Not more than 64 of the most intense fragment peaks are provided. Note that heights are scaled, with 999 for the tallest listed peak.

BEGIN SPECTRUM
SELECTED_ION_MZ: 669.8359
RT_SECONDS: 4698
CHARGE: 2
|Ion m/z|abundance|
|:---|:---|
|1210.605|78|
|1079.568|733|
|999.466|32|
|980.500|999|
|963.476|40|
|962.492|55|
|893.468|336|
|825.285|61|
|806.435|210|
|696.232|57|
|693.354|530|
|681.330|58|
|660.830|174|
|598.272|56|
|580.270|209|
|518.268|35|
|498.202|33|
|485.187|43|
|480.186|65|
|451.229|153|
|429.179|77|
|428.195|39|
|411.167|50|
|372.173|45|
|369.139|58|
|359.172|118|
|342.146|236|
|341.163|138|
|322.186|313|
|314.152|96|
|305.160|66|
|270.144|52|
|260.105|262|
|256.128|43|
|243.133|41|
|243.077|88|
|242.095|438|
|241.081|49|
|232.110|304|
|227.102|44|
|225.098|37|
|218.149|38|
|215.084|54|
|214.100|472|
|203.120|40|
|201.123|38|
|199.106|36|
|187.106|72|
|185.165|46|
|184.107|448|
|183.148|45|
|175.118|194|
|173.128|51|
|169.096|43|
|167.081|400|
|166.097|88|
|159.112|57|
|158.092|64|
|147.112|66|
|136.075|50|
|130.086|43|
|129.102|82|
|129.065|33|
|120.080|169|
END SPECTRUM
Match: QMVSSILEEFR, 0.99
Mass error: -5.7 ppm
Explained intensity: 69%
Bond coverage: 10 of 10
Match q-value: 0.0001
Protein's organism: Mus musculus
Precursor neutral mass: 1337.657 Da
Order taken from the database: none
Interpreted peaks:
y1+ +R: 175.118
y2+ +F: 322.186
y3+ +E: 451.229
y4+ +E: 580.270
y5+ +L: 693.354
y6+ +I: 806.435
y7+ +S: 893.468
y8+ +S: 980.500
y9+ +V: 1079.568
y10+ +M: 1210.605
b2+ +QM: 260.105
b3+ +V: 359.172
y1-NH3+: 158.092
y2-NH3+: 305.160
y8-H2O+: 962.492
y8-NH3+: 963.476
b2-H2O+: 242.095
b2-NH3+: 243.077
b3-H2O+: 341.163
b3-NH3+: 342.146
b4-H2O+: 428.195
b4-NH3+: 429.179
a2+: 232.110
prec-H2O++: 660.830
internal VS-CO: 159.112
internal VS-H2O: 169.096
internal SI-CO: 173.128
internal VS: 187.106
internal SI: 201.123
internal LE: 243.133
internal LEE: 372.173
immonium F: 120.080

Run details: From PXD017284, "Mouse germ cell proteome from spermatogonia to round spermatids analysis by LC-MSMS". organism=Mus musculus. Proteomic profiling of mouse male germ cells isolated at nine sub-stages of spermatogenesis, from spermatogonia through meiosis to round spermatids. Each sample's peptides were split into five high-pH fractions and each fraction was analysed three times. Sample conditions: material: male germ cells; fraction: fraction 2. Protein digestion was performed with trypsin. Instrument: Q Exactive HF (fragmentation by HCD).